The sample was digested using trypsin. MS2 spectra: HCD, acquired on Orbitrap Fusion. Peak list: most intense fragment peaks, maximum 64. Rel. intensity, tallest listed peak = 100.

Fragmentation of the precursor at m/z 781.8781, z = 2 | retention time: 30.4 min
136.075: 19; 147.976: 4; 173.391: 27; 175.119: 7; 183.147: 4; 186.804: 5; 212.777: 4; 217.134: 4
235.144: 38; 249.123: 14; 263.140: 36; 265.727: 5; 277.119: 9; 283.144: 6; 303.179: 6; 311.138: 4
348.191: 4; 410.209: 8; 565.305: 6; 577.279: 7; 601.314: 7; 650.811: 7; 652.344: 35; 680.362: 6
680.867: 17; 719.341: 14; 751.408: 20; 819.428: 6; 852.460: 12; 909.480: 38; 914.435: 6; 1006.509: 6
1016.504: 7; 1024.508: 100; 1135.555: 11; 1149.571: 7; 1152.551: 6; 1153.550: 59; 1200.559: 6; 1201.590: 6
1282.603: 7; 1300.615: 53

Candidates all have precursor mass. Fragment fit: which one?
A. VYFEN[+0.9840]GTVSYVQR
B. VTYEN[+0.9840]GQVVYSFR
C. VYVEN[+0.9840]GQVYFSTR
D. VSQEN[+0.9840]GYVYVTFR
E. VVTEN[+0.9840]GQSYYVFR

Which one? A, VYFEN[+0.9840]GTVSYVQR.

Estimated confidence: 0.99
Assigned peaks:
m/z 136.075: Imm-Y
m/z 175.119: y1
m/z 235.144: a2
m/z 249.123: int. FE-CO
m/z 263.140: b2
m/z 277.119: int. FE
m/z 283.144: int. YF-CO
m/z 303.179: y2
m/z 311.138: int. YF
m/z 410.209: b3
m/z 565.305: y4
m/z 577.279: y10++
m/z 650.811: y11++
m/z 652.344: y5
m/z 751.408: y6
m/z 852.460: y7
m/z 909.480: y8
m/z 1006.509: y9-H2O
m/z 1024.508: y9
m/z 1135.555: y10-H2O
m/z 1153.550: y10
m/z 1282.603: y11-H2O
m/z 1300.615: y11